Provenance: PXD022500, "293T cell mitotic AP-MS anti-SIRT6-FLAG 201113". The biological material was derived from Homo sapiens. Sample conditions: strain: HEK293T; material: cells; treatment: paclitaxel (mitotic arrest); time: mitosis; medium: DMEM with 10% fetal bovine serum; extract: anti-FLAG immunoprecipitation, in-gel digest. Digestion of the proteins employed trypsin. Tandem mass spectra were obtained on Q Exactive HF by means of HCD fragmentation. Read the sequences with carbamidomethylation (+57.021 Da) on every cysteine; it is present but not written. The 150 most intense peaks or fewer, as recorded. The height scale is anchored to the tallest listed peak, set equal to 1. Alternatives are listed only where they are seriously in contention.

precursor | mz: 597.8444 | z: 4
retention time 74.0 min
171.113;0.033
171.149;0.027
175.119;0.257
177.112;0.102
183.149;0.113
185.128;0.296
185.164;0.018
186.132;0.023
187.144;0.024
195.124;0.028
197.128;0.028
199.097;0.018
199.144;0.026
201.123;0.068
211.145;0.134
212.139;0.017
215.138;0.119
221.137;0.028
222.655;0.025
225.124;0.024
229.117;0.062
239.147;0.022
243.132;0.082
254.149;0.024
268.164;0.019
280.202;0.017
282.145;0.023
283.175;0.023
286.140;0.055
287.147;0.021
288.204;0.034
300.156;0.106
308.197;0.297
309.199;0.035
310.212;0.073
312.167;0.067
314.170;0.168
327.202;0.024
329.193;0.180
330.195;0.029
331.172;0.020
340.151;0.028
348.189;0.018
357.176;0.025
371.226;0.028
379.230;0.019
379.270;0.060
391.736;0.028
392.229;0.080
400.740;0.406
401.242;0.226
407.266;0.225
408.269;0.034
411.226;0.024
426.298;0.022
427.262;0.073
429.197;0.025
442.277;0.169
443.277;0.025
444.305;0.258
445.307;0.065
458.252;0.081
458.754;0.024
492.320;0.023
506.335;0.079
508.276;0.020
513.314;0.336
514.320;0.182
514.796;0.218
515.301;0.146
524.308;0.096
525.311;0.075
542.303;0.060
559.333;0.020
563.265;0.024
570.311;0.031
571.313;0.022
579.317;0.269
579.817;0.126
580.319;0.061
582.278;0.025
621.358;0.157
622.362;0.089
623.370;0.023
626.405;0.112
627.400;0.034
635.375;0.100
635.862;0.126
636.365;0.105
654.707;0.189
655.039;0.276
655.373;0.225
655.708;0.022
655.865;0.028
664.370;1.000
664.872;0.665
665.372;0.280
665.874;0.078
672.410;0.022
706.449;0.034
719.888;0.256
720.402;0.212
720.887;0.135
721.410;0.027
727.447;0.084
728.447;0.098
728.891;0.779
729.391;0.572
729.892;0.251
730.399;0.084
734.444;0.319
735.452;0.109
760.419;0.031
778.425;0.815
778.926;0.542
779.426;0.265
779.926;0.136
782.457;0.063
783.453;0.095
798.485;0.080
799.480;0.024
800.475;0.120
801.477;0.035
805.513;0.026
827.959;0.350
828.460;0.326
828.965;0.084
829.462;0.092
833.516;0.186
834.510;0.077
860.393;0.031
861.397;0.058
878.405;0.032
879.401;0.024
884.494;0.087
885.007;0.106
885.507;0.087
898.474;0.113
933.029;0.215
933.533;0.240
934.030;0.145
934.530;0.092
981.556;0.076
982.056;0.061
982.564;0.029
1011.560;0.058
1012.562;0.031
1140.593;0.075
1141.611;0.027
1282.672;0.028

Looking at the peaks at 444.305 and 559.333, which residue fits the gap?
gap=115.028; residue=aspartate (D); residue mass=115.027

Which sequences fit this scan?
ALELPPLVVEGIELDQLDLRR (prob. 99%)

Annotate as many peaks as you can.
664.37 -> y11++, 778.43 -> y13++, 728.89 -> y12++, 664.87 -> y11++ M+1, 729.39 -> y12++ M+1, 778.93 -> y13++ M+1, 400.74 -> y6++, 827.96 -> y14++, 828.46 -> y14++ M+1, 734.44 -> b7, 308.20 -> int. LPP, 185.13 -> b2, 665.37 -> y11++ M+2, 655.04 -> y17+++ M+1, 579.32 -> y9++, 779.43 -> y13++ M+2, 444.31 -> y3, 175.12 -> y1, 719.89 -> y12-H2O++, 729.89 -> y12++ M+2, 933.53 -> y16++ M+1, 401.24 -> y6++ M+1, 407.27 -> int. PPLV, 655.37 -> y17+++ M+2, 514.80 -> y8++, 933.03 -> y16++, 654.71 -> y17+++, 833.52 -> b8, 314.17 -> b3, 621.36 -> b6, 515.30 -> y8++ M+1, 934.03 -> y16++ M+2, 779.93 -> y13++ M+3, 211.15 -> int. LP, 579.82 -> y9++ M+1, 635.86 -> y10++, 800.48 -> y6, 215.14 -> int. LE-CO, 183.15 -> int. LP-CO, 898.47 -> y7-NH3, 735.45 -> b7 M+1, 300.16 -> int. EGI, 636.37 -> y10++ M+1, 635.38 -> int. PPLVVE, 524.31 -> b5, 783.45 -> y6-NH3, 829.46 -> y14++ M+3, 934.53 -> y16++ M+3, 622.36 -> b6 M+1, 884.49 -> y15++, 730.40 -> y12++ M+3, 828.97 -> y14++ M+2, 243.13 -> int. LE, 458.25 -> y7++, 392.23 -> y6-NH3++, 506.34 -> int. PPLVV, 665.87 -> y11++ M+3, 981.56 -> y17++, 1140.59 -> y9-NH3, 310.21 -> int. PLV, 201.12 -> int. VE-CO, 445.31 -> y3 M+1, 782.46 -> y6-H2O, 229.12 -> int. VE, 982.06 -> y17++ M+1, 580.32 -> y9++ M+2, 542.30 -> y4-NH3, 1011.56 -> y8-NH3, 286.14 -> int. VEG, 309.20 -> int. LPP M+1, 801.48 -> y6 M+1, 408.27 -> int. PPLV M+1, 706.45 -> a7, 171.11 -> int. GI, 1012.56 -> y8-NH3 M+1, 570.31 -> y9-H2O++, 982.56 -> y17++ M+2, 391.74 -> y6-H2O++, 171.15 -> int. VV-CO, 805.51 -> a8, 199.14 -> int. VV, 222.66 -> y3++, 357.18 -> int. LDQ, 429.20 -> int. EGIE, 225.12 -> int. LE-H2O, 458.75 -> y7++ M+1, 623.37 -> b6 M+2, 186.13 -> b2 M+1, 282.15 -> int. EGI-H2O, 672.41 -> y5, 655.71 -> y17+++ M+3, 559.33 -> y4